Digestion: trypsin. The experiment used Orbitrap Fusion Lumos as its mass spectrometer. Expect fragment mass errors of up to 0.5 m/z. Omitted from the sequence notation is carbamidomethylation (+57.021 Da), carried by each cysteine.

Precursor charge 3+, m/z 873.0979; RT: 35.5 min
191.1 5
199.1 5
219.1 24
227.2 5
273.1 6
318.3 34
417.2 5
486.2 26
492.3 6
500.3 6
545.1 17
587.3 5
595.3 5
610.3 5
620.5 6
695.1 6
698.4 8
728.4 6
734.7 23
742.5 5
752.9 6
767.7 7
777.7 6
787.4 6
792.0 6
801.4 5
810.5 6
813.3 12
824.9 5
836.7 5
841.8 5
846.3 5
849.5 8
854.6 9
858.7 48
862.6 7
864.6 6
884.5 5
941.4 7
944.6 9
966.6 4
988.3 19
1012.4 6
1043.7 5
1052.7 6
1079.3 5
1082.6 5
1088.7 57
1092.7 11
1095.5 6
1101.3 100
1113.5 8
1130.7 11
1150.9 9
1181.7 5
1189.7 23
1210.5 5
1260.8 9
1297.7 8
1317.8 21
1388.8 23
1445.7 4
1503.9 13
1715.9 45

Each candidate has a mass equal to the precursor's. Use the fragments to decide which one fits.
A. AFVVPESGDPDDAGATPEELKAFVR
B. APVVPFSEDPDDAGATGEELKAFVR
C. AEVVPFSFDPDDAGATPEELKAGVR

Chosen: A (AFVVPESGDPDDAGATPEELKAFVR).

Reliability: 99%
Fragment ions: 191.1 = a_2, 219.1 = b_2, 318.3 = b_3, 417.2 = b_4, 492.3 = y_4, 545.1 = y_9^2, 595.3 = y_10^2, 620.5 = y_5, 695.1 = y_13^2, 734.7 = y_21^3, 787.4 = b_8, 858.7 = y_16^2, 862.6 = y_7, 884.5 = b_9-18, 944.6 = y_18^2, 988.3 = y_19^2, 1043.7 = y_20-18^2, 1052.7 = y_20^2, 1088.7 = y_9, 1101.3 = y_21^2, 1150.9 = y_22^2, 1189.7 = y_10, 1260.8 = y_11, 1317.8 = y_12, 1388.8 = y_13, 1503.9 = y_14, 1715.9 = y_16